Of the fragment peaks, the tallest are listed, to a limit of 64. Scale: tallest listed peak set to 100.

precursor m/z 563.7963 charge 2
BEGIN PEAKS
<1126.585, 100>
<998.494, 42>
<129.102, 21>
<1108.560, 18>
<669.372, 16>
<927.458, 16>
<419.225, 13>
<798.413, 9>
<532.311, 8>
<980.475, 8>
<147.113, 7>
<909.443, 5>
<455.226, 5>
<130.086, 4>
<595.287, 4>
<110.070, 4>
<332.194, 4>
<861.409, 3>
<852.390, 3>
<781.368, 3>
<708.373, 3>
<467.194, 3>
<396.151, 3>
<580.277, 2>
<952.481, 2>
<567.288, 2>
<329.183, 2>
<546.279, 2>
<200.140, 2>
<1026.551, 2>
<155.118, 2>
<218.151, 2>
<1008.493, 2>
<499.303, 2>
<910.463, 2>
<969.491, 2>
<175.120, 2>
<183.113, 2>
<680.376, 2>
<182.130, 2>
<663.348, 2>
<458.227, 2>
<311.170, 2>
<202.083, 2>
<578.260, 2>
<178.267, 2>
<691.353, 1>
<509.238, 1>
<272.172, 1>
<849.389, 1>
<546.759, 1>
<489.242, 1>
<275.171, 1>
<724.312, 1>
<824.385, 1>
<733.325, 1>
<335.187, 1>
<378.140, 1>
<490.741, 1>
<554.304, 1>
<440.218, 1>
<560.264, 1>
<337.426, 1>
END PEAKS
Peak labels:
m/z 147.11: y1 +K
m/z 218.15: y2 +A
m/z 275.17: y3 +G
m/z 332.19: y4 +G
m/z 419.23: y5 +S
m/z 532.31: y6 +I
m/z 669.37: y7 +H
m/z 335.19: y7++
m/z 798.41: y8 +E
m/z 927.46: y9 +E
m/z 998.49: y10 +A
m/z 200.14: b2 +KA
m/z 329.18: b3 +E
m/z 458.23: b4 +E
m/z 595.29: b5 +H
m/z 708.37: b6 +I
m/z 909.44: b9 +SGG
m/z 455.23: b9++
m/z 980.48: b10 +A
m/z 490.74: b10++
m/z 129.10: y1-H2O
m/z 130.09: y1-NH3
m/z 182.13: b2-H2O
m/z 183.11: b2-NH3
m/z 311.17: b3-H2O
m/z 440.22: b4-H2O
m/z 578.26: b5-NH3
m/z 691.35: b6-NH3
m/z 567.29: a5
m/z 680.38: a6
m/z 1126.59: precursor
m/z 202.08: int SGG
m/z 378.14: int EEH-H2O
m/z 396.15: int EEH
m/z 509.24: int EEHI
m/z 110.07: Imm-H
Top candidate: KAEEHISGGAK, probability 0.99
Elemental formula: C47H79N15O17; Precursor error: +0.2 ppm; Matched intensity: 81%; Backbone bonds with an ion: 10 of 10; From protein: Glyceraldehyde 3-phosphate dehydrogenase NAD(P) binding domain-containing protein (g.25440, A0A1B6EKT3); Protein positions: 224-234; Residues the ladder does not order: none

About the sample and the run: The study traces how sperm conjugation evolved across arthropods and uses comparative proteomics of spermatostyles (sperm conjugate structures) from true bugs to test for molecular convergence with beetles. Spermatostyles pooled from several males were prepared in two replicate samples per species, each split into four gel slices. The protease here was trypsin. The experiment used Orbitrap Fusion Lumos as its mass spectrometer.